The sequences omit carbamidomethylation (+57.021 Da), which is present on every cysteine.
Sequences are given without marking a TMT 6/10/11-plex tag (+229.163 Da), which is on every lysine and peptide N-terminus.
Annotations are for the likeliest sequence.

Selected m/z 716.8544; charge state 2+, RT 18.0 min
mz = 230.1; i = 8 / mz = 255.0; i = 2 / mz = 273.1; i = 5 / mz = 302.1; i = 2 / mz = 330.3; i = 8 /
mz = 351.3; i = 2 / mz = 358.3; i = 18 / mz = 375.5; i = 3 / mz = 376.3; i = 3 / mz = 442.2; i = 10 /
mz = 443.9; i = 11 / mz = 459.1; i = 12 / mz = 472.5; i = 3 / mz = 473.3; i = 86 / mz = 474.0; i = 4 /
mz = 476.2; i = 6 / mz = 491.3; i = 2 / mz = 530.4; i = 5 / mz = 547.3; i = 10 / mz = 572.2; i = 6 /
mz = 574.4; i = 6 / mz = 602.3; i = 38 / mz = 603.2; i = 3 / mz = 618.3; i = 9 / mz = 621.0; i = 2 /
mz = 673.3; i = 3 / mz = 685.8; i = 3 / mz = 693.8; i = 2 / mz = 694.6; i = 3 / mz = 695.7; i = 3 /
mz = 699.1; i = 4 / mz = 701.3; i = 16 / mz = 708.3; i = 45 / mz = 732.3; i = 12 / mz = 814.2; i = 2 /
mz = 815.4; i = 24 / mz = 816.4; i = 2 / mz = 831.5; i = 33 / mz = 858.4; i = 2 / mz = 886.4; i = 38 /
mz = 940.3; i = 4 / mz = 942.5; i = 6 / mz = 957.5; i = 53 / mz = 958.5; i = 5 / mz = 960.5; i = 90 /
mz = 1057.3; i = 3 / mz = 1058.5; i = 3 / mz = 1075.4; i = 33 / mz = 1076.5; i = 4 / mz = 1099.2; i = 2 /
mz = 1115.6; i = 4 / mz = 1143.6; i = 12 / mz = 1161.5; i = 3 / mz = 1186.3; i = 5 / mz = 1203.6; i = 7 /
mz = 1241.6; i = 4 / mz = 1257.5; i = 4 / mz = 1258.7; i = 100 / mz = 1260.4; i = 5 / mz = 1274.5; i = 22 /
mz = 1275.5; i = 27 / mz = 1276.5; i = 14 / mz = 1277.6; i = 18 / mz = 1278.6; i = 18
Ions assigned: 476.2 y3, 547.3 y4, 618.3 y5, 732.3 y6, 831.5 y7, 960.5 y8, 1075.4 y9, 358.3 b1, 473.3 b2, 602.3 b3, 701.3 b4, 815.4 b5, 886.4 b6, 957.5 b7, 1143.6 b8, 1258.7 b9, 273.1 y2-NH3, 459.1 y3-NH3, 942.5 y8-H2O, 1058.5 y9-NH3, 1241.6 b9-NH3, 330.3 a1, 574.4 a3, 858.4 a6, 1115.6 a8, 708.3 p-H2O^2+, 603.2 b3 iso1, 816.4 b5 iso1, 958.5 b7 iso1, 1076.5 y9 iso1
Best match: QDEVNAAWDR (very strong, 99%)
Theoretical neutral mass: 1431.6945 Da
Explained intensity: 76%
Cleavages seen: 9 of 9
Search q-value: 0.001
Protein: Spectrin alpha chain, erythrocytic 1 (Spta1, P08032)
Residues: 237-246
Taxon: Mus musculus
Observed mass: 1431.694 Da
Order taken from the database: none

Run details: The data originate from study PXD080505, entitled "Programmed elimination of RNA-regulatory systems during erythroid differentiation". Organisms in this study: Homo sapiens and Mus musculus. Experimental condition: material: sorted blood reticulocytes; method: TMT multiplexed, SPS-MS3 with FAIMS; fraction: BPRP fraction 05. The digestion used trypsin. The fragments were produced by CID. Fragment tolerance: 0.5 m/z.